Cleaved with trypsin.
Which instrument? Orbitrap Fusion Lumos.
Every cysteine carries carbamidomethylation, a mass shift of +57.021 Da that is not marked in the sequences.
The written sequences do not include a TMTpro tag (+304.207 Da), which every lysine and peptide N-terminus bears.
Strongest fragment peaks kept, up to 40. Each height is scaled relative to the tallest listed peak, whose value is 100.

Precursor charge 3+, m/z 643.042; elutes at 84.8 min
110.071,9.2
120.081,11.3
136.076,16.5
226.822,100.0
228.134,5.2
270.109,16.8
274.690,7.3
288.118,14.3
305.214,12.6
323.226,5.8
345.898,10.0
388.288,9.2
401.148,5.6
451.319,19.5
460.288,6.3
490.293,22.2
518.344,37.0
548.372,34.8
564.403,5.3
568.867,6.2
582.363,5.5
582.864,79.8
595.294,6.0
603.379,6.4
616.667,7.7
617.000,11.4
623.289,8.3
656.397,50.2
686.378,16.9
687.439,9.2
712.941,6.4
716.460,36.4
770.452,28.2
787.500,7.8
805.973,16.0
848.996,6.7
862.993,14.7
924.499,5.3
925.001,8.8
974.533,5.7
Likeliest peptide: GQLKEFLDANLA
Estimated confidence: confident, 99%
PTMs: only the fixed ones; Chemical formula: C75[13C]14H145N17[15N]4O25; Theoretical neutral mass: 1926.1072 Da; Share of listed intensity explained: 41%; Bonds covered: 9 of 11; Observed mass: 1926.104 Da
Fragment matches: imm F = 120.081 | cleaved tag = 305.214 | b_2 = 490.293 | b_4 2+ = 518.344 | b_5 2+ = 582.864 | b_3 = 603.379 | b_6 2+ = 656.397 | b_7 2+ = 712.941 | b_8 2+ = 770.452 | b_9 2+ = 805.973 | b_10 2+ = 862.993